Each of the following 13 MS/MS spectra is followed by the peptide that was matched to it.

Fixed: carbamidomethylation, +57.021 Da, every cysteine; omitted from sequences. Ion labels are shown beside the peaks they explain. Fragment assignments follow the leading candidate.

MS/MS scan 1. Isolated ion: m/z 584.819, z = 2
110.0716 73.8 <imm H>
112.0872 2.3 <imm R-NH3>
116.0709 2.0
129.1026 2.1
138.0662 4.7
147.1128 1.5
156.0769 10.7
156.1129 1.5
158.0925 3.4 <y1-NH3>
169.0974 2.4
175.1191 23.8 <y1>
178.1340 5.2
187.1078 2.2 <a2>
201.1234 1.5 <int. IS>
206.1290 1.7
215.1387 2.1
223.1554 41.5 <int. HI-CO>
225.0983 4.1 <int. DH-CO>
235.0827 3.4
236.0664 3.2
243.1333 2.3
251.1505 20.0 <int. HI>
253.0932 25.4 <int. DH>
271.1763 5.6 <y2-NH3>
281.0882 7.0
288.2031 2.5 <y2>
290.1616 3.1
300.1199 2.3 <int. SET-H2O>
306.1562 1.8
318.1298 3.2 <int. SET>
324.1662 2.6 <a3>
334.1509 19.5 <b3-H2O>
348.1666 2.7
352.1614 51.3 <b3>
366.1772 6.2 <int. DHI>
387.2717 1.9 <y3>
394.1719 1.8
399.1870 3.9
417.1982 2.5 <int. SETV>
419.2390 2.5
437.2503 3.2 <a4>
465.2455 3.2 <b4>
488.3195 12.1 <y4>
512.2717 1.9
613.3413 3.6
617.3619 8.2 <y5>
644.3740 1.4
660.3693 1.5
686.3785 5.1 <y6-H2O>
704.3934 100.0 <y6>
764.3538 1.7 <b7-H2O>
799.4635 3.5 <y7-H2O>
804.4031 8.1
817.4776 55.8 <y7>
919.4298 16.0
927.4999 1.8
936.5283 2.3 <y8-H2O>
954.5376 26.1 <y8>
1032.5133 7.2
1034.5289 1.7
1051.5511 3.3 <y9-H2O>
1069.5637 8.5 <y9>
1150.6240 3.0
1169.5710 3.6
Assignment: VDHISETVLR, 99%

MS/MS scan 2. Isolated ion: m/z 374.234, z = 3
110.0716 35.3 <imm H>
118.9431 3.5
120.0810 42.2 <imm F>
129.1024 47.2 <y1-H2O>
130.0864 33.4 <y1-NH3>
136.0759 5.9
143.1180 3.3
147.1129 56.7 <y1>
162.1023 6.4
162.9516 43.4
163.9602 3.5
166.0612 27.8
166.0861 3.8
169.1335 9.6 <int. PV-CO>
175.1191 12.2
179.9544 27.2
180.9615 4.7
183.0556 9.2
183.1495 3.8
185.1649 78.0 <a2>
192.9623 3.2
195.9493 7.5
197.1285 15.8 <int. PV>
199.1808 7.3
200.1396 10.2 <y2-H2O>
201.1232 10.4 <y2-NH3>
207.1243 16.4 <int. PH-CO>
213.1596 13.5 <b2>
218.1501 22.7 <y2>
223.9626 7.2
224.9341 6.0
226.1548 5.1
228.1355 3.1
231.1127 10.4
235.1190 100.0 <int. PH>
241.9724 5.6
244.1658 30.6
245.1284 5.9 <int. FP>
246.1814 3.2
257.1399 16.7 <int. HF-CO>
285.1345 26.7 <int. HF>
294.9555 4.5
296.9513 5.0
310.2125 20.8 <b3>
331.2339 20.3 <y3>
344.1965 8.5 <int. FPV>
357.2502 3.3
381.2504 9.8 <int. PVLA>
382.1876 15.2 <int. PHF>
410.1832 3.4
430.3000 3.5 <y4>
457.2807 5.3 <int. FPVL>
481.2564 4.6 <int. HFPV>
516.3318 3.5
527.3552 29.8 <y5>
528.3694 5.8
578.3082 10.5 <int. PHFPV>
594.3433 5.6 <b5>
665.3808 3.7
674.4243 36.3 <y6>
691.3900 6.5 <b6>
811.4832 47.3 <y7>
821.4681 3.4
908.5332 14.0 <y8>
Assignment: VLPHFPVLAK, 99%

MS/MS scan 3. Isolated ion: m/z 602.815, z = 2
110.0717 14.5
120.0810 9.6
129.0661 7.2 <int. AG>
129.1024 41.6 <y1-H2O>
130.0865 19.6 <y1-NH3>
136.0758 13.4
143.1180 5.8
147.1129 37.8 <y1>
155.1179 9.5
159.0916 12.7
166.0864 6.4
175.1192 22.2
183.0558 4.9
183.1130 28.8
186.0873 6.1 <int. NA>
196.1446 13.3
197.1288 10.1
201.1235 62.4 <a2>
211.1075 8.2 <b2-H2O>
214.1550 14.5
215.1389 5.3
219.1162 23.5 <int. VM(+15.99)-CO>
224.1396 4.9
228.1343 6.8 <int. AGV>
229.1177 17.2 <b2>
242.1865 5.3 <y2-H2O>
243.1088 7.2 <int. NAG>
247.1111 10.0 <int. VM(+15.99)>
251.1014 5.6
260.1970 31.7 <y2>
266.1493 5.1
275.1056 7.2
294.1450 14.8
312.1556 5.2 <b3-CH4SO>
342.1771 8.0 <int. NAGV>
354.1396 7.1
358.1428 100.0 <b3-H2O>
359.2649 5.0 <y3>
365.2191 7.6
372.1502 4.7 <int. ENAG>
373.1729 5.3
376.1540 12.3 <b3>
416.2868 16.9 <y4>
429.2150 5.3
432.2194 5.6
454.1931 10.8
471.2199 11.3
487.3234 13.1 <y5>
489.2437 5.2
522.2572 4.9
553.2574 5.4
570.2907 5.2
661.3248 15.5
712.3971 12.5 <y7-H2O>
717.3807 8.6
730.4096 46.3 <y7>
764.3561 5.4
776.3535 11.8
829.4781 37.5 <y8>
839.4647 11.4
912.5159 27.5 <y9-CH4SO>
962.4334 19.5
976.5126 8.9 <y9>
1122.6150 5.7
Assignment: EVM(+15.99)VENAGVLK, 99%

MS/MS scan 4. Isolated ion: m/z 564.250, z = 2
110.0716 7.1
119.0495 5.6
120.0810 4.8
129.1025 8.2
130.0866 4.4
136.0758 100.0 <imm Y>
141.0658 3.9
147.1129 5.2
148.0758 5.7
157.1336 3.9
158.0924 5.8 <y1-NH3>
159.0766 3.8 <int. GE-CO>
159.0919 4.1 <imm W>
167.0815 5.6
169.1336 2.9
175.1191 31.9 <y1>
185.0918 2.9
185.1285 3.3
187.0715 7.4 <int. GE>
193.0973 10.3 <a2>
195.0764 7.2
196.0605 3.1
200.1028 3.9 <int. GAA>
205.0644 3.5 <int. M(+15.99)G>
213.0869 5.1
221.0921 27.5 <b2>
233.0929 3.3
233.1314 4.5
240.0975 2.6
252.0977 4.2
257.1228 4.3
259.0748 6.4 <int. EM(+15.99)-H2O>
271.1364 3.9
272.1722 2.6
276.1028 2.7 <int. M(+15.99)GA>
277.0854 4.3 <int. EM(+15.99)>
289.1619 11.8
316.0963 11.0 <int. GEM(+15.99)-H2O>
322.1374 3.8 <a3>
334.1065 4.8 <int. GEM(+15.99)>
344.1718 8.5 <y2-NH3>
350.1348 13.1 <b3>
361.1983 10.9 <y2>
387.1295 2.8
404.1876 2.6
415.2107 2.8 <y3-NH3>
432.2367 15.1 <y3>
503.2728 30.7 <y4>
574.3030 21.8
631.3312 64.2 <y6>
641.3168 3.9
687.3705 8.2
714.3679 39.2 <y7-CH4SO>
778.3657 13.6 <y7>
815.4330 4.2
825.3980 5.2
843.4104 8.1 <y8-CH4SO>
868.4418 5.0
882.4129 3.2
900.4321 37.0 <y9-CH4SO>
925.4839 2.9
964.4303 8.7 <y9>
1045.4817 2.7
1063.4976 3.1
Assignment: YGEM(+15.99)GAAAWR, 99%

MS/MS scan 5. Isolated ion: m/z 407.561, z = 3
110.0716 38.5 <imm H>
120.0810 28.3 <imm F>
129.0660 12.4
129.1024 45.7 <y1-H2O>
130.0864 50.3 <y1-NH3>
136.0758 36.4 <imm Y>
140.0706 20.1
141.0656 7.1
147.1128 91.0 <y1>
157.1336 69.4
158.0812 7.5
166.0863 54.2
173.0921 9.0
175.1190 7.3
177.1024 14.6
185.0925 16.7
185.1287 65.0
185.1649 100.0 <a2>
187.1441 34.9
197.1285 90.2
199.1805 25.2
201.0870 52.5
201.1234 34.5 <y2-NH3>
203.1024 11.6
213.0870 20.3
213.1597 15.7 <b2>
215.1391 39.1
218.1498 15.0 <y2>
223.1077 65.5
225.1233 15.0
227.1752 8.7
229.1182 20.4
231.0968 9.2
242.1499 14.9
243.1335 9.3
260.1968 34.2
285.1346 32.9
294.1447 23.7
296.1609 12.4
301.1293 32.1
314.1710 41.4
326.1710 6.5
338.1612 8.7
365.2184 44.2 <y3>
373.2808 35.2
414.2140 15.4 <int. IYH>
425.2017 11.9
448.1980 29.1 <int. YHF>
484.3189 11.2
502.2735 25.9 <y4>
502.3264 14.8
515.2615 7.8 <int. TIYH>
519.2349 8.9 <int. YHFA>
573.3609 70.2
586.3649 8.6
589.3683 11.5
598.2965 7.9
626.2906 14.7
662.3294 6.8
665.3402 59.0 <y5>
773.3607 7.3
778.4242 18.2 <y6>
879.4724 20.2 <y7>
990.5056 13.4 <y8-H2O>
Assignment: LVETIYHFAK, 99%

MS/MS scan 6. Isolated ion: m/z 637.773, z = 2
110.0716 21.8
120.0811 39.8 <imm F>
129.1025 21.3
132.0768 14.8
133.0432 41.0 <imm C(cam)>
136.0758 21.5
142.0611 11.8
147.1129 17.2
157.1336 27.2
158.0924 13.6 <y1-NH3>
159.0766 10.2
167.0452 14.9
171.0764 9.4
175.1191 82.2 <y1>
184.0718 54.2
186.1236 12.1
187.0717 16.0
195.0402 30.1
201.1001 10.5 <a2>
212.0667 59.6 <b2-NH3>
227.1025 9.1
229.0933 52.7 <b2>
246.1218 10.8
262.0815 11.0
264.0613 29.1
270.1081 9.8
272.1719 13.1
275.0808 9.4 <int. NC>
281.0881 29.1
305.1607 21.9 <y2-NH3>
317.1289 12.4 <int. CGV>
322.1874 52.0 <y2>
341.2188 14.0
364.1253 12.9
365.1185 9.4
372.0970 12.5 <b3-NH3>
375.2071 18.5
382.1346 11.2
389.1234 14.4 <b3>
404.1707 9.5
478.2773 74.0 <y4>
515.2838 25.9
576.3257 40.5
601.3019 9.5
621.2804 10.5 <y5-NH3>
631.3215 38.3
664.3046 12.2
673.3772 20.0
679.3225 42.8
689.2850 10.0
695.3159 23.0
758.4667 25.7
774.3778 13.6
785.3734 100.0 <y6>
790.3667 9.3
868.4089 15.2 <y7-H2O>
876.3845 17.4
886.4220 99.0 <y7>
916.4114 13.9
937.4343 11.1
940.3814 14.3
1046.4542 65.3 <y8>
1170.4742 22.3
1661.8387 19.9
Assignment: NNCTFCGVFR, 99%

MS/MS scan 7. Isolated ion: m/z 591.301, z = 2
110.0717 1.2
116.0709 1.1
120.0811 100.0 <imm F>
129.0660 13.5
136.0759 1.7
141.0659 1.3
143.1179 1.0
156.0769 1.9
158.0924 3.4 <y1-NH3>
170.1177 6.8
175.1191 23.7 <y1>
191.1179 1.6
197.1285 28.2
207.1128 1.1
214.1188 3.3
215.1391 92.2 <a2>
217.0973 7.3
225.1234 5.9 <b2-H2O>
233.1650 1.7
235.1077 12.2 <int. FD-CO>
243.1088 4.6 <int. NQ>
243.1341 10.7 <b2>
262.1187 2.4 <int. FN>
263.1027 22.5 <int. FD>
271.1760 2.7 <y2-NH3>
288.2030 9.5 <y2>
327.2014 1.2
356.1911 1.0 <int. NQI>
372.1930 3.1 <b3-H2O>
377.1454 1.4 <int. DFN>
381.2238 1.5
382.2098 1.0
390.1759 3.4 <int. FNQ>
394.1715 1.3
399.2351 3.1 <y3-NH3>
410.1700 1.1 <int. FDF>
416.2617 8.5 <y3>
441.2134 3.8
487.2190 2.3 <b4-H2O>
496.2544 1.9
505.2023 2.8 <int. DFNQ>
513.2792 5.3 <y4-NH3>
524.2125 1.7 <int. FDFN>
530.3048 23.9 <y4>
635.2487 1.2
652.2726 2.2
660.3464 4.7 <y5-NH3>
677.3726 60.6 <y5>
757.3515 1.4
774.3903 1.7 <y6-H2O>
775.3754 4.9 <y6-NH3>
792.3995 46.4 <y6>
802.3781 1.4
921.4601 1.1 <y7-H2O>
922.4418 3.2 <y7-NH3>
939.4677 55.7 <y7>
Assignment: EIFDFNQIR, 99%

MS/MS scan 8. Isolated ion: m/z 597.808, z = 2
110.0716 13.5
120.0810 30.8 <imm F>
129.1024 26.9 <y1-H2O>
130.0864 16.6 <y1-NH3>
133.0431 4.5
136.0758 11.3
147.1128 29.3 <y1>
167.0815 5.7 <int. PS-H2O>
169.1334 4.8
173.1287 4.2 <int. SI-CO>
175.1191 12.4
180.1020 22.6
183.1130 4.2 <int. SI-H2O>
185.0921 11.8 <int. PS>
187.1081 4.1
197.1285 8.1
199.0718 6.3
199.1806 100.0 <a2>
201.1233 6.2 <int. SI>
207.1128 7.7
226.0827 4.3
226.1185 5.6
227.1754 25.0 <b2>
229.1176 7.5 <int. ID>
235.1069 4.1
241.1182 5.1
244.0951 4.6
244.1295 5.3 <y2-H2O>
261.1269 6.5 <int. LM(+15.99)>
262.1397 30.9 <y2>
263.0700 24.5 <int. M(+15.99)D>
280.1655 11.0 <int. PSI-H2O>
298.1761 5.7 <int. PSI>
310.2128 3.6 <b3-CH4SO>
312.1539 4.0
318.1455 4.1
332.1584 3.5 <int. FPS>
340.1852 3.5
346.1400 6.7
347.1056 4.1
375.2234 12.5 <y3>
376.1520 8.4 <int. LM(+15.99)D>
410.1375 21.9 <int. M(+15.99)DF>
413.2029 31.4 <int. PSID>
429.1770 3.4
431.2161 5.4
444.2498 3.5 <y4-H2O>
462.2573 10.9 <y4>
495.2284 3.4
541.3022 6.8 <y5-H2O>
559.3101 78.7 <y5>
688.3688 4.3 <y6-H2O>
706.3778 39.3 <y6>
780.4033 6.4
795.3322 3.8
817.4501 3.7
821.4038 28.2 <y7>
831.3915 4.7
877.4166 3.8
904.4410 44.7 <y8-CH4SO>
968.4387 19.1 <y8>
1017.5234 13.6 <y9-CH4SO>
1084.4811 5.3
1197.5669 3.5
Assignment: LLM(+15.99)DFPSIDK, 99%

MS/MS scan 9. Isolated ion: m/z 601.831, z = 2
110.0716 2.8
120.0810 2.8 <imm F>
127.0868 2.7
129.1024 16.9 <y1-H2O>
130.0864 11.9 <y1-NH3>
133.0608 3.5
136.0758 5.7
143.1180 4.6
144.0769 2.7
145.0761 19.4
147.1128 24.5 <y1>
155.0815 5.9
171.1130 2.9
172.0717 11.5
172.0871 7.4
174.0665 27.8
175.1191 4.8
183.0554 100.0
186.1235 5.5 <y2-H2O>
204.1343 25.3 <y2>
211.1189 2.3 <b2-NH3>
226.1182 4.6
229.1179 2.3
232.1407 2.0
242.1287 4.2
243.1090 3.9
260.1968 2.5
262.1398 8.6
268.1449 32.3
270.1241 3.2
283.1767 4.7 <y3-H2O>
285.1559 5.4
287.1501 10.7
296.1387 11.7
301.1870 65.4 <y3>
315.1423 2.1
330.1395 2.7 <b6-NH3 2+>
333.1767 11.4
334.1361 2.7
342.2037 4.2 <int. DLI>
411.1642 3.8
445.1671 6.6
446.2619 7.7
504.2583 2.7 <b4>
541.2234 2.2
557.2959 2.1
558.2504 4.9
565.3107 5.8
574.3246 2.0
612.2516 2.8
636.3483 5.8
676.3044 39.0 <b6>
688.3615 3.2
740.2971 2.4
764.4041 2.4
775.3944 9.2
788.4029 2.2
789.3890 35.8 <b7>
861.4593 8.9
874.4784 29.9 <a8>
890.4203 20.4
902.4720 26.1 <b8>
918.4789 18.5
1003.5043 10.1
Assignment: ARFEGDLIPGK, 99%

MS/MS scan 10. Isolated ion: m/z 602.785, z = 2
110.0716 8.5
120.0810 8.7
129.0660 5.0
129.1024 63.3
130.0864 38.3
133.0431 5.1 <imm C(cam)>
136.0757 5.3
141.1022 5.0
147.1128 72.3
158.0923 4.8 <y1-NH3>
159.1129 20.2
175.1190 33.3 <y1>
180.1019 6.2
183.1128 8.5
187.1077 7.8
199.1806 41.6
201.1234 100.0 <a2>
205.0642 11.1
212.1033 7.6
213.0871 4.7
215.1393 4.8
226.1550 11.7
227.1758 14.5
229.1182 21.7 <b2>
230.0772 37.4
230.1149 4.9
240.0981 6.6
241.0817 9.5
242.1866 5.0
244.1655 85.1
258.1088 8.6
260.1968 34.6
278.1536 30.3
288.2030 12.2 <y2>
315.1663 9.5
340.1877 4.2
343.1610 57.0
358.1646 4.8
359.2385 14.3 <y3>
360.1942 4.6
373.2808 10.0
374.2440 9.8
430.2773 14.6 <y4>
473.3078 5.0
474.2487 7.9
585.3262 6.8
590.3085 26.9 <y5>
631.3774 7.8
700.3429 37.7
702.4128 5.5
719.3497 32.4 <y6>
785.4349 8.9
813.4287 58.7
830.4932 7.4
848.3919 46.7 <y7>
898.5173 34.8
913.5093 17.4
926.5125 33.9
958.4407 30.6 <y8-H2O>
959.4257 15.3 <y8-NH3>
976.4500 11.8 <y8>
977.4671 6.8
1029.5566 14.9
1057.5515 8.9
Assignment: DLQEECAALR, 99%

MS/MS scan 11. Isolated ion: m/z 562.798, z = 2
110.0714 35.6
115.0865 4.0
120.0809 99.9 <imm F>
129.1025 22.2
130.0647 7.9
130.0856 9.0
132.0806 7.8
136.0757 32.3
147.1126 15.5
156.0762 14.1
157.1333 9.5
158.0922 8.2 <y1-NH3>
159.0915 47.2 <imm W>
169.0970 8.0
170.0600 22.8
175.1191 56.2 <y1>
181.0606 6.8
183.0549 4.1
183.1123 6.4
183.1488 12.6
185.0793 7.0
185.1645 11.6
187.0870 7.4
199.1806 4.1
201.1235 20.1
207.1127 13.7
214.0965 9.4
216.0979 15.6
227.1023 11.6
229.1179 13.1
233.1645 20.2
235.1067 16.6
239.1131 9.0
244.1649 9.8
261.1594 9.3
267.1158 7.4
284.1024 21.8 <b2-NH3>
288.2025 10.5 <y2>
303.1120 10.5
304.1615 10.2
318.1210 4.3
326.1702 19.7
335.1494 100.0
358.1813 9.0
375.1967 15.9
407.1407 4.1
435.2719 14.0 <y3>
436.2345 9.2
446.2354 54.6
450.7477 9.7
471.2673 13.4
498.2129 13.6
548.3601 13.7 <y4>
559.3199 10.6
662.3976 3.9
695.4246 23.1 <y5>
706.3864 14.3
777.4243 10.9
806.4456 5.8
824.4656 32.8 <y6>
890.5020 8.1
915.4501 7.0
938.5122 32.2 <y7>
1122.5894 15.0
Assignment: WNEFLFLR, 99%

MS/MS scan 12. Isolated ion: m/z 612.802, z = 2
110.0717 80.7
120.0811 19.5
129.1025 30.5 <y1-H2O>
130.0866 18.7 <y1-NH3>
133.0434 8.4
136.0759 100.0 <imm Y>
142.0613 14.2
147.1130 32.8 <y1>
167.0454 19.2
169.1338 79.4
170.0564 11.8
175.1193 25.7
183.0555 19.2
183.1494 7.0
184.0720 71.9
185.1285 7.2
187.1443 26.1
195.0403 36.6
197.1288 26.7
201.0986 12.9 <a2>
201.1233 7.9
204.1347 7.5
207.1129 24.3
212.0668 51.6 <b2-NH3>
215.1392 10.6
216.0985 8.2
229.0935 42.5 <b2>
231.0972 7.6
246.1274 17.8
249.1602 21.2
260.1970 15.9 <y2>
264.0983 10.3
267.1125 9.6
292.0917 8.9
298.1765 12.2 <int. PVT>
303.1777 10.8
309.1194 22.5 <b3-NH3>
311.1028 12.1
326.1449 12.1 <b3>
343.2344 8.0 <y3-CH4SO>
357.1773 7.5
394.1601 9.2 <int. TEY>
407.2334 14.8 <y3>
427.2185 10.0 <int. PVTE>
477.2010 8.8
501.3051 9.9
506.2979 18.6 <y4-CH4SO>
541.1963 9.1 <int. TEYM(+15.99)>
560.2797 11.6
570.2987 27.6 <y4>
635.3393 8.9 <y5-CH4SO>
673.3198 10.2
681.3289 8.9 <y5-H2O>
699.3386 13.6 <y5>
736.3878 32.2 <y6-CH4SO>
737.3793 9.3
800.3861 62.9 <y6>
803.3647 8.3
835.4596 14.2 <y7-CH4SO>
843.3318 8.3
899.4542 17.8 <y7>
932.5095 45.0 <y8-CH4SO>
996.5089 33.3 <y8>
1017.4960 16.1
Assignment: NNPVTEYM(+15.99)IK, 99%

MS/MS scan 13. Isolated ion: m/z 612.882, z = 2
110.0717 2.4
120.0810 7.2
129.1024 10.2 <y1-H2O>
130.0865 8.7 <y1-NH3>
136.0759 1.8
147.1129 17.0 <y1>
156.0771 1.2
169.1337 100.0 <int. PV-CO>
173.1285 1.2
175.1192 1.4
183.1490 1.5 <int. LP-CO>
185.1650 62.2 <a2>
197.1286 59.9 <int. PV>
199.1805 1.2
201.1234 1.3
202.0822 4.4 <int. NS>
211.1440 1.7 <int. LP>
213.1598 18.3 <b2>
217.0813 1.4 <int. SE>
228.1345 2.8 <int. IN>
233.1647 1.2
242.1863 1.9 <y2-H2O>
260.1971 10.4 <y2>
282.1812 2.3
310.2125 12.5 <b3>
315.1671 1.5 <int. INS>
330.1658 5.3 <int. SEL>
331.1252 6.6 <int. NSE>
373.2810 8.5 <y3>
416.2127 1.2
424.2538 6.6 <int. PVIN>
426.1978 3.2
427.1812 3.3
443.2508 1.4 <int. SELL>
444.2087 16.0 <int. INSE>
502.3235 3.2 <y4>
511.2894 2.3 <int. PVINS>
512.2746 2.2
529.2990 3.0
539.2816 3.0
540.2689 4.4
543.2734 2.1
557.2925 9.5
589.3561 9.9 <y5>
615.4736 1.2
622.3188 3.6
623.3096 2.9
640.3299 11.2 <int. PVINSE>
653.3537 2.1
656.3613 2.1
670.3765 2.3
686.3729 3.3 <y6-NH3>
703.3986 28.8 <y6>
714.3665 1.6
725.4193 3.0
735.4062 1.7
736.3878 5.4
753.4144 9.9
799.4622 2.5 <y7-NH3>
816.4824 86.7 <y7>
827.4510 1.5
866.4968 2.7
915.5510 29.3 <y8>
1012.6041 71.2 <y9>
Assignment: VLPVINSELLK, 99%

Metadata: The study covers Spodoptera frugiperda and Trichoplusia ni. Protein digestion was performed with trypsin. Fragment peaks have been charge-reduced to 1+ wherever their charge could be determined.